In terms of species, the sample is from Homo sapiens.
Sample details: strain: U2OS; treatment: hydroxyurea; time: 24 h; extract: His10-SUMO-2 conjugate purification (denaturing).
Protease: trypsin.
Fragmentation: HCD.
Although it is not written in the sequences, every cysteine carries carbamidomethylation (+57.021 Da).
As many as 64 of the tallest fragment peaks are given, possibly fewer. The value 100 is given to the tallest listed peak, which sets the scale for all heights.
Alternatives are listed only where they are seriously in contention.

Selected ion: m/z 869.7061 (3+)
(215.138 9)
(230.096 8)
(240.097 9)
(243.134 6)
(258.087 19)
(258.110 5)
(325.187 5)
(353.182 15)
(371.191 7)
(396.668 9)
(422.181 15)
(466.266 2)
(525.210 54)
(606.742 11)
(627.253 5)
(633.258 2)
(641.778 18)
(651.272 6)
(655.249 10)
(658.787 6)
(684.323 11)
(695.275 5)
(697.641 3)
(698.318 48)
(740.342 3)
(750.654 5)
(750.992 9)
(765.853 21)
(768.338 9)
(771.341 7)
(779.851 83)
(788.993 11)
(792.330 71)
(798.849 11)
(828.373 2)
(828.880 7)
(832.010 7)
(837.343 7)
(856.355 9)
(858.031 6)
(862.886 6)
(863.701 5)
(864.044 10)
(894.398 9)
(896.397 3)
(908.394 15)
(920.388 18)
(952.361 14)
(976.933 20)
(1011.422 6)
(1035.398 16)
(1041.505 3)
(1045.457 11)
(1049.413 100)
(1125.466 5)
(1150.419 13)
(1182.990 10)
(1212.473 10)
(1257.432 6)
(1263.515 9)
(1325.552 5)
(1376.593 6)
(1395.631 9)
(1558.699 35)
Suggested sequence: LEDCHLQDRDLYPCPGTDCSR, 99%
Elemental formula: C105H163N33O39S3 | Error: +0.6 ppm | Bonds covered: 15 of 20 | From protein: Zinc finger protein Rlf (RLF, Q13129) | Residues: 660-680
Fragment assignments: 422.181 = y3 | 695.275 = y6 | 792.330 = y7 | 396.668 = y7(2+) | 952.361 = y8 | 1049.413 = y9 | 525.210 = y9(2+) | 1212.473 = y10 | 606.742 = y10(2+) | 1325.552 = y11 | 798.849 = y13(2+) | 856.355 = y14(2+) | 920.388 = y15(2+) | 976.933 = y16(2+) | 1045.457 = y17(2+) | 1125.466 = y18(2+) | 750.654 = y18(3+) | 1182.990 = y19(2+) | 788.993 = y19(3+) | 832.010 = y20(3+) | 243.134 = b2 | 655.249 = b5 | 768.338 = b6 | 896.397 = b7 | 1011.422 = b8 | 641.778 = b10(2+) | 1395.631 = b11 | 698.318 = b11(2+) | 1558.699 = b12 | 779.851 = b12(2+) | 828.373 = b13(2+) | 908.394 = b14(2+) | 633.258 = b10-NH3(2+) | 771.341 = b12-NH3(2+) | 215.138 = a2 | 627.253 = a5 | 740.342 = a6 | 863.701 = precursor-H2O(3+) | 750.992 = y18(3+) 13C | 864.044 = precursor-H2O(3+) 13C